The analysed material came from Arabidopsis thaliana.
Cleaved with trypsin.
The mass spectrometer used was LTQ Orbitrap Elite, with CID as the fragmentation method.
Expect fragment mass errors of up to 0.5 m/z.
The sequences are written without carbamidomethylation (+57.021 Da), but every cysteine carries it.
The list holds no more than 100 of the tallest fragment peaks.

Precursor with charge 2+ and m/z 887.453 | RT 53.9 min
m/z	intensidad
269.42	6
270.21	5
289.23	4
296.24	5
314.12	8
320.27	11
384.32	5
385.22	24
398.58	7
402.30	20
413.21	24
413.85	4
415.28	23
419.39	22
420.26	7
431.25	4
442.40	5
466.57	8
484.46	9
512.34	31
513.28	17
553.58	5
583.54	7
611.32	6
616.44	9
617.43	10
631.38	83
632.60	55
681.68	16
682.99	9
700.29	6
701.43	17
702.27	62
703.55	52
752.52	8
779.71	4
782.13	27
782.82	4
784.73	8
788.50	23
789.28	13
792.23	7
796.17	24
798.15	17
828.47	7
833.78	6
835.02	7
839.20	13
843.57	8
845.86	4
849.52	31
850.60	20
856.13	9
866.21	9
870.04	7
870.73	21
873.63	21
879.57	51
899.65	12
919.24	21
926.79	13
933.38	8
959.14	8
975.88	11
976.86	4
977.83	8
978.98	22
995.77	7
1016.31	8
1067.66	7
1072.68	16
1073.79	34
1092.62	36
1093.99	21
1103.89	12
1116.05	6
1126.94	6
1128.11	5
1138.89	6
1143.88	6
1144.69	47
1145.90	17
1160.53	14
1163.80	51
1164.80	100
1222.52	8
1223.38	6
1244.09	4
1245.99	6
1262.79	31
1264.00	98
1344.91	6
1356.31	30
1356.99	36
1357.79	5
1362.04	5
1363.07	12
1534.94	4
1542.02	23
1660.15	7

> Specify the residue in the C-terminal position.
K, that is, lysine.

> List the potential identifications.
PTDVVVADKFAPDANSK
Probability: 0.99

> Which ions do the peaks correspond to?
b3-H2O (296.24); b3 (314.12); a4 (385.22); y4-NH3 (402.30); b4 (413.21); y4 (419.39); y4 iso1 (420.26); a5 (484.46); b5 (512.34); a6 (583.54); b6 (611.32); y6 (631.38); y13²⁺ (681.68); y7 (702.27); y15²⁺ (788.50); y16²⁺ (839.20); y8 (849.52); y8 iso1 (850.60); b10 (1072.68); y10 (1092.62); b11 (1143.88); y11 (1163.80); y12 (1262.79)

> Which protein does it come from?
Phosphoglycerate kinase 1, chloroplastic (PGK1, Q9LD57), residues 343 to 359.

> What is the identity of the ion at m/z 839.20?
At m/z 839.20 the ion is y16²⁺, which denotes the last 16 residues (TDVVVADKFAPDANSK), charge 2+.

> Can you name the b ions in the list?
b3, b4, b5, b6, b10 and b11.